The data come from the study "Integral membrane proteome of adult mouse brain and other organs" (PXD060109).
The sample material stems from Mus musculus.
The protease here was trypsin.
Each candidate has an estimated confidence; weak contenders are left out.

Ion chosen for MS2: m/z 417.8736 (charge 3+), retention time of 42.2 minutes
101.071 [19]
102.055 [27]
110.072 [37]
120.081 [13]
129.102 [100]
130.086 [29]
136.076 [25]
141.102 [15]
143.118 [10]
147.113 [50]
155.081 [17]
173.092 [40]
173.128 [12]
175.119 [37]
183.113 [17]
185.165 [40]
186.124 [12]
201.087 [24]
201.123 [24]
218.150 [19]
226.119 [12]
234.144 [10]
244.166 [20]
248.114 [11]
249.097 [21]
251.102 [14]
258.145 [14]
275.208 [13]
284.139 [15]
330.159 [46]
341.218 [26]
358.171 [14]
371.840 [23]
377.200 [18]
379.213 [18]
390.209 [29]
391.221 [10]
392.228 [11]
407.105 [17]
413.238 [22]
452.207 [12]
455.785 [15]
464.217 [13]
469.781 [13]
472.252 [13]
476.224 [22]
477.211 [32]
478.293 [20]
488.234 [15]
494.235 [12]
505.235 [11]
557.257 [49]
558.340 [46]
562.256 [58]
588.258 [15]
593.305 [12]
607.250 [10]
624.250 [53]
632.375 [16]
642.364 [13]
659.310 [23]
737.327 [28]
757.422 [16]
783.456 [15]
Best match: QHLDVPGDSQR [99%]
Precursor error: -1.1 ppm | Matched intensity: 25% | Cleavages seen: 6 of 10 | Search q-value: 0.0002 | Source protein: Sorbin and SH3 domain-containing protein 2 (Sorbs2, Q3UTJ2) | Protein positions: 420-430 | Protein's organism: Mus musculus | Precursor neutral mass: 1250.599 Da | Residues whose order the peaks leave open: Q1-D4, S9-Q10
Matched peaks:
- y_5+, 562.256
- y_6++, 330.159
- immonium H, 110.072
- y_1+, 175.119
- b_4-NH3+, 477.211
- y_3+, 390.209
- y_6+, 659.310
- b_4-H2O+, 476.224
- b_2-NH3+, 249.097
- a_1+, 101.071
- b_4+, 494.235
- b_5+, 593.305
- y_4+, 505.235
- b_2-H2O+, 248.114